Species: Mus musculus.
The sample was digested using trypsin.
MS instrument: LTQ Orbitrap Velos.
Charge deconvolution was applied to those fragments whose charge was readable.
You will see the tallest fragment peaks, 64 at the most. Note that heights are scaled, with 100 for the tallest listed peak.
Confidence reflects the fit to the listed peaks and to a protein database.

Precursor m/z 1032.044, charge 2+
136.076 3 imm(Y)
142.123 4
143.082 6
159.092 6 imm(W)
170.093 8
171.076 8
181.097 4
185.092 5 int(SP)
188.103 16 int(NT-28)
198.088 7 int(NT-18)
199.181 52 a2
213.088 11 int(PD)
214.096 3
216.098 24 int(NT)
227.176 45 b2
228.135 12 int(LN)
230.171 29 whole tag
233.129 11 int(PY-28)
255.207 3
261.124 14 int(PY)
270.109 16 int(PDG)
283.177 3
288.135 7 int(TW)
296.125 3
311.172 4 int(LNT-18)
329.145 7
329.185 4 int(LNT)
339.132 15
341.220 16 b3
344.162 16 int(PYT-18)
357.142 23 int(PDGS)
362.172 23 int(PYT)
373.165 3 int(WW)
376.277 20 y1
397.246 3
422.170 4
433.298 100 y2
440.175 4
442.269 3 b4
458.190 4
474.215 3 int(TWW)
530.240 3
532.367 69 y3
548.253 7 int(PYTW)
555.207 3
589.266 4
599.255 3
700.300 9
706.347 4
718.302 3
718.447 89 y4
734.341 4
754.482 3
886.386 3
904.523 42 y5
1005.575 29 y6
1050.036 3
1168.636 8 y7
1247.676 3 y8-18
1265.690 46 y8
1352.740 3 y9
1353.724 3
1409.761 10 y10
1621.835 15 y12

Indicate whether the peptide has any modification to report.
Yes. Reportable: a TMT 6/10/11-plex tag on K16.

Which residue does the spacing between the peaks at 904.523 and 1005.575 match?
The observed gap, 101.052, agrees with the residue mass of threonine (T), 101.048.

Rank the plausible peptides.
LLNTPDGSPYTWWVGK(+229.16) [firm]

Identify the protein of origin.
Contactin-associated protein-like 2 (Cntnap2, Q9CPW0), residues 695 to 710.

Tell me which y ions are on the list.
y1, y2, y3, y4, y5, y6, y7, y8, y9, y10 and y12.